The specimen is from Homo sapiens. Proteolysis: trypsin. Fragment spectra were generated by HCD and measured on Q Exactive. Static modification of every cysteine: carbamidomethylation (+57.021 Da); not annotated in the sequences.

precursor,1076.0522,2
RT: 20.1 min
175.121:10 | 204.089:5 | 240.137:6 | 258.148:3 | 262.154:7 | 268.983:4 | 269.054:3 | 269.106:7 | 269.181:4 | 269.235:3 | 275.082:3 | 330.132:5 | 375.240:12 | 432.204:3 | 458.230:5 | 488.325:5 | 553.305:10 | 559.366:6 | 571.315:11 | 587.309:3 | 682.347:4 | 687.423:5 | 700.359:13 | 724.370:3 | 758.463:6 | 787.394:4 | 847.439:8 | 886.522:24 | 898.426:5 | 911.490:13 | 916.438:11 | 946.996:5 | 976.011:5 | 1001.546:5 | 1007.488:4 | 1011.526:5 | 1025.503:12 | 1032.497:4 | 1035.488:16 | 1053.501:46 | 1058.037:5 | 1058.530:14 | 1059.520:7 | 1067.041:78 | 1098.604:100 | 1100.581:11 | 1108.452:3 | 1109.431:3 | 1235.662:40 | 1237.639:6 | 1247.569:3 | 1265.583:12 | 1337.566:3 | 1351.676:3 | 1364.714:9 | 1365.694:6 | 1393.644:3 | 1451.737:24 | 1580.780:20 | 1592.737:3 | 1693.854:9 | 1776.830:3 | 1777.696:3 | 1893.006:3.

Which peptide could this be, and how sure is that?
EAEKLESEHPDQAQAILSR
Reliability: 99%
Next best: none

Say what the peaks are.
175.121 y1+
262.154 y2+
375.240 y3+
488.325 y4+
559.366 y5+
687.423 y6+
758.463 y7+
886.522 y8+
1001.546 y9+
1098.604 y10+
1235.662 y11+
1364.714 y12+
1451.737 y13+
1580.780 y14+
1693.854 y15+
847.439 y15++
911.490 y16++
976.011 y17++
1011.526 y18++
330.132 b3+
458.230 b4+
571.315 b5+
700.359 b6+
787.394 b7+
916.438 b8+
1053.501 b9+
1265.583 b11+
1393.644 b12+
1592.737 b14+
553.305 b5-H2O+
682.347 b6-H2O+
898.426 b8-H2O+
1035.488 b9-H2O+
1247.569 b11-H2O+
1025.503 a9+
1067.041 prec-H2O++
240.137 internal EK-H2O
258.148 internal EK

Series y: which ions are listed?
y1, y2, y3, y4, y5, y6, y7, y8, y9, y10, y11, y12, y13, y14, y15, y16, y17 and y18.

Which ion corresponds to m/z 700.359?
Assignment for m/z 700.359: b6+, i.e. the first 6 residues (EAEKLE), charge 1+.

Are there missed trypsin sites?
1, namely after K4.

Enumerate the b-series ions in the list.
b3, b4, b5, b6, b7, b8, b9, b11, b12 and b14.